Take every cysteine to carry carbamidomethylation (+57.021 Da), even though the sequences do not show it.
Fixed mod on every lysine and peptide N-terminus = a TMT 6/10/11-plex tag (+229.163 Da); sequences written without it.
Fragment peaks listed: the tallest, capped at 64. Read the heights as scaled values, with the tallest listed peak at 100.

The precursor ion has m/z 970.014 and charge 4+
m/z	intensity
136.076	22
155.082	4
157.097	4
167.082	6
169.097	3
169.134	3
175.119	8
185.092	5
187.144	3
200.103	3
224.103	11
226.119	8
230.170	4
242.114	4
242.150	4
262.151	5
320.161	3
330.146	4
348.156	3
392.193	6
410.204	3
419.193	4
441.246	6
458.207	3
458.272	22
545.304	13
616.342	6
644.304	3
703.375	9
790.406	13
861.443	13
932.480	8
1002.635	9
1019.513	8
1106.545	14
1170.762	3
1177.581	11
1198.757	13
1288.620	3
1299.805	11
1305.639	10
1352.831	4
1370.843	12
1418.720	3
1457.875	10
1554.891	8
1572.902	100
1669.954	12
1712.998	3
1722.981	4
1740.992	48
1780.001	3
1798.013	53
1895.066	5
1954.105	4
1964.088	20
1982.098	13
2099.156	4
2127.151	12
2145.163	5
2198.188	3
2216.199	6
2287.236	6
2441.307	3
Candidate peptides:
#1 INKTSPVTASDPAGPSYAAATLQASSAASSASPVSR | 0.99
PTMs: only the fixed ones; Calculated monoisotopic mass: 3876.0271 Da; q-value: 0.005; Source protein: DNA repair protein XRCC1 (XRCC1, P18887); Organism: Homo sapiens
Fragment ions:
136.076 Imm-Y
155.082 internal GP
157.097 internal SP-CO
167.082 internal SP-H2O
169.097 internal PA
175.119 y_1
185.092 internal SP
200.103 internal QA
224.103 internal GPS-H2O
226.119 internal PAG
230.170 intact tag
242.114 internal GPS
242.150 internal LQ
262.151 y_2
330.146 internal PSY-H2O
348.156 internal PSY
410.204 internal PAGPS
419.193 internal PSYA
441.246 y_4-NH3
458.272 y_4
545.304 y_5
616.342 y_6
703.375 y_7
790.406 y_8
861.443 y_9
932.480 y_10
1002.635 b_5
1019.513 y_11
1106.545 y_12
1170.762 a_7
1177.581 y_13
1198.757 b_7
1288.620 y_14-NH3
1299.805 b_8
1305.639 y_14
1352.831 b_9-H2O
1370.843 b_9
1418.720 y_15
1457.875 b_10
1554.891 b_11-H2O
1572.902 b_11
1669.954 b_12
1712.998 a_13
1722.981 b_13-H2O
1740.992 b_13
1780.001 b_14-H2O
1798.013 b_14
1895.066 b_15
1954.105 a_16
1964.088 b_16-H2O
1982.098 b_16
2127.151 b_17-H2O
2145.163 b_17
2198.188 b_18-H2O
2216.199 b_18
2287.236 b_19
2441.307 b_21-H2O

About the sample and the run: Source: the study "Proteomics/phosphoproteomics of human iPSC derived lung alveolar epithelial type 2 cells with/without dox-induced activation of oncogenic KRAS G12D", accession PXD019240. Taxonomy: Homo sapiens. Recorded for this sample: strain: iPSC line with NKX2-1 GFP and SFTPC tdTomato reporters; material: iPSC-derived alveolar epithelial type 2 cells; genotype: doxycycline-inducible KRAS G12D in AAVS1; extract: whole proteome; tmt mix: doxycycline vs vehicle. Enzyme used for proteolysis: trypsin. Recorded on Q Exactive HF-X. Where isotope peaks gave a fragment's charge, it was converted to its singly charged m/z.